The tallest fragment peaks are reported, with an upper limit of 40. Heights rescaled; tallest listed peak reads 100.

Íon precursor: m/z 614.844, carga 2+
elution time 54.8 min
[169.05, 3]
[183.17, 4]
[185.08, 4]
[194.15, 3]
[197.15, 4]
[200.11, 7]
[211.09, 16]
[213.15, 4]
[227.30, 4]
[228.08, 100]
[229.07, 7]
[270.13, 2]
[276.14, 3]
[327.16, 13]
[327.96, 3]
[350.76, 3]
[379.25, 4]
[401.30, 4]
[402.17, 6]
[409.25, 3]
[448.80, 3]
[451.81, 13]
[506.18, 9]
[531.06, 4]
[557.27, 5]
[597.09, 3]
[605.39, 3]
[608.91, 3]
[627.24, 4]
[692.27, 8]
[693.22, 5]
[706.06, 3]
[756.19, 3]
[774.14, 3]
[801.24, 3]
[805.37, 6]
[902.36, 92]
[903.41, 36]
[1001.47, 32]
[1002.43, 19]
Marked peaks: 276.14: y2 | 506.18: y4 | 605.39: y5 | 692.27: y6 | 805.37: y7 | 902.36: y8 | 451.81: y8++ | 1001.47: y9 | 228.08: b2 | 327.16: b3 | 211.09: b2-NH3 | 200.11: a2 | 903.41: y8 iso1 | 1002.43: y9 iso1
Assignment: VQVPISVTEEK, secure, 99%
PTMs: none
Chemical formula: C54H93N13O19
Theoretical neutral mass: 1227.6711 Da
Explained intensity: 79%
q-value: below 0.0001
Source protein: DNA mismatch repair protein MutL (mutL, D6GSL2)
Protein positions: 354-364
Observed mass: 1227.673 Da
Residues whose order the peaks leave open: V1-Q2, T8-E9, E10-K11

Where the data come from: Biological source: Filifactor alocis. Conditions of this sample: material: cells; medium: fastidious anaerobe agar; time: 3 days; extract: tryptic digest (PreOmics iST). Peptides were generated by digestion with trypsin. The fragmentation method was HCD, and the measurements were made on Orbitrap Fusion. MS2 resolution: low (0.5 m/z tolerance).